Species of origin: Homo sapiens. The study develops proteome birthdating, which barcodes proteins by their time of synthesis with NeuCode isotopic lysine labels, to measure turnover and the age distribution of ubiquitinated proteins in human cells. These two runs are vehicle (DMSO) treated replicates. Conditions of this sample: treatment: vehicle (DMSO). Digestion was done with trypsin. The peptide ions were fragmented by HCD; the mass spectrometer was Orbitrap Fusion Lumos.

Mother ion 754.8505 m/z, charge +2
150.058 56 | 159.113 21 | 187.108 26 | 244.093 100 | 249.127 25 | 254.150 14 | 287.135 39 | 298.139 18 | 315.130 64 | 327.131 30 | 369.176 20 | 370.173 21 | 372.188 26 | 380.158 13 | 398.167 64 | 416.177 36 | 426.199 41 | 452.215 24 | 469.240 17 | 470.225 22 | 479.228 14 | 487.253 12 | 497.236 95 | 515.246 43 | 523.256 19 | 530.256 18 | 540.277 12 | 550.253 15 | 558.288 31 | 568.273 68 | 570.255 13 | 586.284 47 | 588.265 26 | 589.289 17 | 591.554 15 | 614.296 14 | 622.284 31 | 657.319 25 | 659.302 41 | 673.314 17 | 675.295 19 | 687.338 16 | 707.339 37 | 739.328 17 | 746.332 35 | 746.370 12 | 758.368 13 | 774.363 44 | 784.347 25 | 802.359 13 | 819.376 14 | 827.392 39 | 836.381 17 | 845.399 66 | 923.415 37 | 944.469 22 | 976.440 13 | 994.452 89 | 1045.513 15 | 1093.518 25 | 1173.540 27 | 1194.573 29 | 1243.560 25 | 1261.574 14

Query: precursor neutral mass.
The neutral mass is 1507.686 Da, from (m/z − 1.00728) × 2.

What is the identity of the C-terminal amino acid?
It is methionine (M).

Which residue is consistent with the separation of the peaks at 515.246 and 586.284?
Between the peaks lies a gap of 71.038, matching alanine (A), for which the residue mass is 71.037.

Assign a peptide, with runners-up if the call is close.
1) AGDATVASEK[+114.0429]ESVM - 0.99

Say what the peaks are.
b3	244.093
b6-H2O	497.236
y8	994.452
b7-H2O	568.273
b5-H2O	398.167
b4	315.130
y1	150.058
b7	586.284
a9	774.363
b6	515.246
a4	287.135
y7	923.415
y5	707.339
b5	416.177
precursor-NH3++	746.332
a7	558.288
y10	1194.573
b11	1173.540
int. SEK[+114.0429]E	588.265
int. EK[+114.0429]	372.188
int. SV	187.108
y2	249.127
b9-H2O	784.347
y9	1093.518
int. SV-CO	159.113
int. ASEK[+114.0429]	530.256
y6	836.381
b8	673.314
b9	802.359
y8-H2O	976.440
a6	487.253

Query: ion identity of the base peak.
The signal at m/z 244.093 is annotated b3: the first 3 residues (AGD), charge 1+.

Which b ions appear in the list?
b3, b4, b5, b6, b7, b8, b9 and b11.

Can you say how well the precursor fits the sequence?
Expected m/z 754.8485; deviation +2.7 ppm.

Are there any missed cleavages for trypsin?
No site was missed.